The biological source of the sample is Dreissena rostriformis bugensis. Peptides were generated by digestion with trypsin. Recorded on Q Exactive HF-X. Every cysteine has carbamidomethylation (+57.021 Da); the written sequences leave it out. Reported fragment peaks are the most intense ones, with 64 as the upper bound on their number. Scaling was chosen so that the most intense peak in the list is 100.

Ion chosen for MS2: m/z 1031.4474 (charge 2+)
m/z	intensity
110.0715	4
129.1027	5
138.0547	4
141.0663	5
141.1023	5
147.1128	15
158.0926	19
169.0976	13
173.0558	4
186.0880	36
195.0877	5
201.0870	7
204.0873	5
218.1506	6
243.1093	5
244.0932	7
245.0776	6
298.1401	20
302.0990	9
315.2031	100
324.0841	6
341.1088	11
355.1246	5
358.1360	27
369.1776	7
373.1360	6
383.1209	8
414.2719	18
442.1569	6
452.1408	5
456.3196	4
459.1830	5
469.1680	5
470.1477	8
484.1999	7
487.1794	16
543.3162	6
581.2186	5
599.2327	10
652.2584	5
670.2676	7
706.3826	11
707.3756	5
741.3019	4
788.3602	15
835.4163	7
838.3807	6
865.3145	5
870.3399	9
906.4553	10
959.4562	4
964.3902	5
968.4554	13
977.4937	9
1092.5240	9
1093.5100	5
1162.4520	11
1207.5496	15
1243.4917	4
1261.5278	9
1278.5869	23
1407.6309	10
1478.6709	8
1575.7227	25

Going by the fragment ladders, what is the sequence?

The 2+ precursor ion, m/z 1031.4474, has neutral mass 2060.880 Da.

Starting from water plus a proton (19.018), the y series reads from the C-terminus:
y1 147.1128: +128.0950 = K
y2 218.1506: +71.0378 = A
y3 315.2031: +97.0525 = P
y4 414.2719: +99.0688 = V
y5 543.3162: +129.0443 = E
y6 706.3826: +163.0664 = Y
y7 835.4163: +129.0337 = E
y8 906.4553: +71.0390 = A
y9 977.4937: +71.0384 = A
y10 1092.5240: +115.0303 = D
y11 1207.5496: +115.0256 = D
y12 1278.5869: +71.0373 = A
y13 1407.6309: +129.0440 = E
y14 1478.6709: +71.0400 = A
y15 1575.7227: +97.0518 = P
MH+ minus the last y ion: 486.16 = a gap that this step does not resolve

We read the b series from the N-terminus, starting from a proton (1.007):
b2 186.0880: +185.0807 = a gap consistent with A + N, or G + Q
b3 243.1093: +57.0213 = G
b4 358.1360: +115.0267 = D
b5 487.1794: +129.0434 = E

Result: {185.0807}GDEPAEADDAAEYEVPAK, incomplete where a mass is shown.

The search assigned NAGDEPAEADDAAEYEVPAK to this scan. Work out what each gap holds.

185.0807: NA, 185.080 by calculation
Total: 2060.881 Da calculated, 2060.880 Da from the precursor.

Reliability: almost certain, 99%
Marked peaks:
147.1128	y_1+
218.1506	y_2+
315.2031	y_3+
414.2719	y_4+
543.3162	y_5+
706.3826	y_6+
835.4163	y_7+
906.4553	y_8+
977.4937	y_9+
1092.5240	y_10+
1207.5496	y_11+
1278.5869	y_12+
1407.6309	y_13+
1478.6709	y_14+
1575.7227	y_15+
788.3602	y_15++
186.0880	b_2+
243.1093	b_3+
358.1360	b_4+
487.1794	b_5+
129.1027	y_1-H2O+
341.1088	b_4-NH3+
469.1680	b_5-H2O+
470.1477	b_5-NH3+
158.0926	a_2+
459.1830	a_5+
141.1023	internal PA-CO
169.0976	internal PA
173.0558	internal GD
201.0870	internal AE
244.0932	internal AGD
245.0776	internal DE
298.1401	internal EPA
302.0990	internal GDE
369.1776	internal PAEA
373.1360	internal AGDE
599.2327	internal PAEADD